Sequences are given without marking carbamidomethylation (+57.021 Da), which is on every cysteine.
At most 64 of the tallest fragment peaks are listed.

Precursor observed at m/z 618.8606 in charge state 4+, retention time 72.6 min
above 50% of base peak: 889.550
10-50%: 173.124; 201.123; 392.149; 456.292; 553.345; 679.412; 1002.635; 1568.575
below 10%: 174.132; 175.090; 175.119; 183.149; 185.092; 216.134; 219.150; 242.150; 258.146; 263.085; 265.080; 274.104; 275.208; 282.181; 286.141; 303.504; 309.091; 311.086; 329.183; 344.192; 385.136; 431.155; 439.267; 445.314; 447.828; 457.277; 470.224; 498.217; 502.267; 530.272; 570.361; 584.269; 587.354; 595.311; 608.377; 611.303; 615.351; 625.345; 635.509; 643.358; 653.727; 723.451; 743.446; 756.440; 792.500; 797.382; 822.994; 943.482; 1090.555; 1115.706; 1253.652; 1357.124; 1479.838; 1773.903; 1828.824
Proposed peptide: SIQTDGLLWGASKLIPLAYGIKK (prob. 99%)
PTMs: none
Theoretical neutral mass: 2471.4152 Da
Precursor mass error: -0.8 ppm
Measured neutral mass: 2471.413 Da
Assigned peaks:
ion	m/z
b2	201.123
internal TDG	274.104
y2	275.208
internal PLA	282.181
internal DGL	286.141
b3	329.183
internal GASK	344.192
y4	445.314
internal PLAYG	502.267
b6-H2O	584.269
y5	608.377
internal PLAYGI	615.351
y6	679.412
y7	792.500
y15++	822.994
y8	889.550
y9	1002.635
Probable second peptide in the scan: AMTKFNHFLGKFDLTGIPPALR (4+), giving y1 175.119, y4 456.292, y5 553.345, y7 723.451, b9 1090.555

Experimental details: The specimen is from Schistosoma mansoni. Proteolysis: trypsin.